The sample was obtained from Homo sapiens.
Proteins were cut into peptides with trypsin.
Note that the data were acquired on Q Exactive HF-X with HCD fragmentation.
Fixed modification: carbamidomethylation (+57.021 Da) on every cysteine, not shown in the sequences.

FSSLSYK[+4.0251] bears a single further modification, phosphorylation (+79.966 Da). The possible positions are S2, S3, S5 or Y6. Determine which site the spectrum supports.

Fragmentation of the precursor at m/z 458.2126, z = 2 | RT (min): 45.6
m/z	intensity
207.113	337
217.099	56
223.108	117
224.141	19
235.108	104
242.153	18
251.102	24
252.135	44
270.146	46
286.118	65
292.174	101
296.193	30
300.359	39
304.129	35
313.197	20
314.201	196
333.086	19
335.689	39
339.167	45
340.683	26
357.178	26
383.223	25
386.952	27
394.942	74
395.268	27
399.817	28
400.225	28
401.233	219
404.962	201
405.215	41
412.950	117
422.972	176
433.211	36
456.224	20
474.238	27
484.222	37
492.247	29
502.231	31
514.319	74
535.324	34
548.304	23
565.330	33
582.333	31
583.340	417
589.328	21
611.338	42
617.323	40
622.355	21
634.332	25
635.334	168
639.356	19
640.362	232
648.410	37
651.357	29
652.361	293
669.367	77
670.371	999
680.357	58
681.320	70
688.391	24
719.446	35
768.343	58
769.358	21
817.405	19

Localized to S3: FSS[+79.9663]LSYK[+4.0251]. b2 at 235.108 and y5 at 681.320 will fit S3 but will not fit S2. Modification at S3 explains y3 at 401.233 and y4 at 514.319; modification at S5 does not. For y2 at 314.201, y3 at 401.233 and y4 at 514.319, S3 gives a match and placement on Y6 gives none.

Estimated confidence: 99%
Peak labels:
| m/z | ion |
|---|---|
| 207.113 | a2 |
| 217.099 | b2-H2O |
| 223.108 | SY-CO internal |
| 235.108 | b2 |
| 251.102 | SY internal |
| 292.174 | y5-H3PO4++ |
| 296.193 | y2-H2O |
| 304.129 | b3-H3PO4 |
| 314.201 | y2 |
| 335.689 | y6-H3PO4++ |
| 383.223 | y3-H2O |
| 401.233 | y3 |
| 514.319 | y4 |
| 583.340 | y5-H3PO4 |
| 670.371 | y6-H3PO4 |
| 681.320 | y5 |
| 768.343 | y6 |